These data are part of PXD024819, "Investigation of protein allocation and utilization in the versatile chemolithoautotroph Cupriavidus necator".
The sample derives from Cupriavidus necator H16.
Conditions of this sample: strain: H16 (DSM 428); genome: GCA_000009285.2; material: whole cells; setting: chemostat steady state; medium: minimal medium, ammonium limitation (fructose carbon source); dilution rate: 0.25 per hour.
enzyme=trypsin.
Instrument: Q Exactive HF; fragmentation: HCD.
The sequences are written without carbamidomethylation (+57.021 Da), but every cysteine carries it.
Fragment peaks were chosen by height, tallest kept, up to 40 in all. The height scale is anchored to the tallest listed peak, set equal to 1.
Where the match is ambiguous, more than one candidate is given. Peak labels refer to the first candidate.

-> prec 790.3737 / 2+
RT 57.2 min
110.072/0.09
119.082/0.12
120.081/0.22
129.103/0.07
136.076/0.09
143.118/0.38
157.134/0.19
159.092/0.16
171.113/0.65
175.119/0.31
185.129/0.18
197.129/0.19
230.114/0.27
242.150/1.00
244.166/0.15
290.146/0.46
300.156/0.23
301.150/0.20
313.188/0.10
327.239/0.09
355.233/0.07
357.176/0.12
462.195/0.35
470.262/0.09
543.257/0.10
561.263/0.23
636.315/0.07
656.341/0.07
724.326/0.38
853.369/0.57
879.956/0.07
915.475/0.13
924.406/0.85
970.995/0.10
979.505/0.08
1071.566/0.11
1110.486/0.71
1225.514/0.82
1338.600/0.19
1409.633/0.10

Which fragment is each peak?
175.12,y1 +R
290.15,y2 +D
462.20,y4 +GD
561.26,y5 +V
724.33,y6 +Y
853.37,y7 +E
924.41,y8 +A
1110.49,y9 +W
1225.51,y10 +D
1338.60,y11 +L
1409.63,y12 +A
171.11,b2 +GL
242.15,b3 +A
355.23,b4 +L
470.26,b5 +D
656.34,b6 +W
543.26,y5-18
143.12,a2
327.24,a4
157.13,internal-LA-28
185.13,internal-LA
300.16,internal-ALD
136.08,imm(Y)
159.09,imm(W)

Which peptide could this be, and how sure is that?
GLALDWAEYVGDDR
Confidence in the match: confident, 99%

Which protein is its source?
Competence/damage-inducible protein A (H16_A2337, Q0K988), residues 33 to 46.